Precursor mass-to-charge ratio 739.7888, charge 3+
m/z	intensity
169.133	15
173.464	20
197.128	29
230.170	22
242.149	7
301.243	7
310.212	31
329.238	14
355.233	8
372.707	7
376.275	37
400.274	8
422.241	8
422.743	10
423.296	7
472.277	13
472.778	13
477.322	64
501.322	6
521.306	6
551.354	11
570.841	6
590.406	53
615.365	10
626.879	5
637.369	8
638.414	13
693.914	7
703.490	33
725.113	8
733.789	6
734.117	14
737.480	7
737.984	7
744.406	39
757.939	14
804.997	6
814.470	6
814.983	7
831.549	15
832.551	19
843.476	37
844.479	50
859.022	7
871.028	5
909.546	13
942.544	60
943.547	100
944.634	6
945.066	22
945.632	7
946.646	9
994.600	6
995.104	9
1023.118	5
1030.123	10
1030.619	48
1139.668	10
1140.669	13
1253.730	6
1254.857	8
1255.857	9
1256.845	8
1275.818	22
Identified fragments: no assignments
Ranking: unidentified

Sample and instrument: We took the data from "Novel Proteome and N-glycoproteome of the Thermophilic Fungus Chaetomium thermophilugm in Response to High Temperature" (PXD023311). Origin (species): Thermochaetoides thermophila. Mycelium ground in liquid nitrogen, phenol extraction, trypsin digestion, TMT-10plex labelling, high-pH reversed-phase fractionation; HILIC glycopeptide enrichment with PNGase F deglycosylation; nanoLC-MS/MS data-dependent acquisition on Orbitrap. Sample details: strain: CGMCC 3.17990; material: mycelium; medium: CCM medium; time: 3 days growth; temperature: 30, 50 and 55 °C mixed in one TMT set; fraction: 15. The digest was prepared with trypsin. Note that the data were acquired on Q Exactive Plus with HCD fragmentation.